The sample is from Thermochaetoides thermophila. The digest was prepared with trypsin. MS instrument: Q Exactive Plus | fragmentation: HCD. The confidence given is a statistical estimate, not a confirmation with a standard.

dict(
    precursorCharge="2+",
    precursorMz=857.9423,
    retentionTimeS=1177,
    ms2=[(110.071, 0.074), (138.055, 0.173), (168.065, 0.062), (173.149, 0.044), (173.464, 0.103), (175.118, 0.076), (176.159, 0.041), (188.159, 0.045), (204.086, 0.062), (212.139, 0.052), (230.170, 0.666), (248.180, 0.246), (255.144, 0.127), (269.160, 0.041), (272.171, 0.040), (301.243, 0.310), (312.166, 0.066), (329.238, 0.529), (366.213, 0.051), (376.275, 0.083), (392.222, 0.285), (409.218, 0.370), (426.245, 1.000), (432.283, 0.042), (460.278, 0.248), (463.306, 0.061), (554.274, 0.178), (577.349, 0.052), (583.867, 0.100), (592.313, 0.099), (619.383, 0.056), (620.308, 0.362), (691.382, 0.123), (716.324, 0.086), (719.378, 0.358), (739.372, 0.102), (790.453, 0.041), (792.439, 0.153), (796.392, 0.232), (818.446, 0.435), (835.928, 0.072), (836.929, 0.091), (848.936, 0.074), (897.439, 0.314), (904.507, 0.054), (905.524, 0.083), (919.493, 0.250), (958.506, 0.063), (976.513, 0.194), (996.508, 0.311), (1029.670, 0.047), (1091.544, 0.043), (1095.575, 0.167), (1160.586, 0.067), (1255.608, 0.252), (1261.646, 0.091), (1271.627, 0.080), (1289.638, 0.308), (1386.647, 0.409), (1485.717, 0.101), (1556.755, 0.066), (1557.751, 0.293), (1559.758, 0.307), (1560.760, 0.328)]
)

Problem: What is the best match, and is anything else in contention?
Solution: {"[+229.1629]-VMC[+57.0215]VVTGPSEPGPR": "almost certain"}

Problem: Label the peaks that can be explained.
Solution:
y1	175.12
whole tag	230.17
y2-17	255.14
y2	272.17
a1	301.24
y3-17	312.17
b1	329.24
y4-17	409.22
y4	426.25
a2	432.28
b2	460.28
a3	592.31
b3	620.31
a4	691.38
b4	719.38
y7	739.37
a5	790.45
y8	796.39
b5	818.45
p-18(2+)	848.94
y9	897.44
b6	919.49
b7-18	958.51
b7	976.51
y10	996.51
y11	1095.58
y12	1255.61
a10	1261.65
b10-18	1271.63
b10	1289.64
y13	1386.65

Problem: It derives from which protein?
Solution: Uncharacterized protein (CTHT_0055610, G0SC21, Chaetomium thermophilum), residues 49 to 62.

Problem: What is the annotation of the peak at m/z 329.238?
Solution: You are looking at b1 at m/z 329.238, which corresponds to the first residue (V), charge 1+.

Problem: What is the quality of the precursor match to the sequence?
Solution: Referenced to the computed m/z of 857.9445, the error is -2.6 ppm.

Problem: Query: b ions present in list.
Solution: b1, b2, b3, b4, b5, b6, b7 and b10.